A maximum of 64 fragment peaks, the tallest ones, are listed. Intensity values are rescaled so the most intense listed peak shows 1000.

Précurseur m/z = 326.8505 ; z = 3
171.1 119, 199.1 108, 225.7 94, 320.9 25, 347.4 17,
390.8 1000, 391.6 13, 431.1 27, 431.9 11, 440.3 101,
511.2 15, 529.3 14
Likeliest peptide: VVSAGDFKR
Conf.: 99%
Modifications: none | Calculated monoisotopic mass: 977.5294 Da | Precursor error: +0.2 ppm | Cleavages seen: 3 of 8 | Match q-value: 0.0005 | Protein's organism: Bacillus subtilis | Neutral mass: 977.530 Da | Residues the ladder does not order: S3-D6, F7-R9
Fragment assignments:
171.1 119 [a2], 199.1 108 [b2], 225.7 94 [y3^2], 320.9 25 [precursor-H2O^3], 347.4 17 [unassigned],
390.8 1000 [y7^2], 391.6 13 [unassigned], 431.1 27 [y8-H2O^2], 431.9 11 [unassigned], 440.3 101 [y8^2],
511.2 15 [unassigned], 529.3 14 [b6]

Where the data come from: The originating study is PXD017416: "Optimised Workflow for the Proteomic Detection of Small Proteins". The sample derives from Bacillus subtilis subsp. subtilis str. 168. Sample details: strain: 168 trp+; material: cells (intracellular proteins); extract: Arg-C digest; method: LTQ Orbitrap Elite, CID. MS2 fragmentation method: CID. Fragment masses are of low resolution, good to about 0.5 m/z.